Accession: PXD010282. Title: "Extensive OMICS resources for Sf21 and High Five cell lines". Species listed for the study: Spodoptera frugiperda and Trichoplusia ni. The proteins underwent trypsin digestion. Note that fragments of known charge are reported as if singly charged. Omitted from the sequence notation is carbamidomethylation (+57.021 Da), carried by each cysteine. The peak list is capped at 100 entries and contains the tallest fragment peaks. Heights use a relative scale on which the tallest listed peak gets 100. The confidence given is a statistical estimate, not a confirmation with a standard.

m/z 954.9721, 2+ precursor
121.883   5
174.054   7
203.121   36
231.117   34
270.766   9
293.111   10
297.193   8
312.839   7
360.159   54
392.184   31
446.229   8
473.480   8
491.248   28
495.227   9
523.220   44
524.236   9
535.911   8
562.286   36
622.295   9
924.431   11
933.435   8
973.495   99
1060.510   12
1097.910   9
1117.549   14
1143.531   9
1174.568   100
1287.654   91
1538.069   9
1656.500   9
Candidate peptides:
1) MVEYVLGGSPTGGVATGGEK (prob. 0.99)
Mods: none | Error: -0.1 ppm | Matched intensity: 83% | Cleavages seen: 10 of 19 | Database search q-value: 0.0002 | From protein: Maternal protein pumilio isoform X4 (LOC113492886, A0A7E5VDS0) | Protein positions: 319-338 | Stretches of unproven order: M1-V2, P10-V14, T16-K20
Peak annotations: a2 203.121; b2 231.117; int(EY) 293.111; b3 360.159; int(VEY) 392.184; y5 491.248; a4 495.227; b4 523.220; y6 562.286; b5 622.295; y11 973.495; y12 1060.510; y13 1117.549; y14 1174.568; y15 1287.654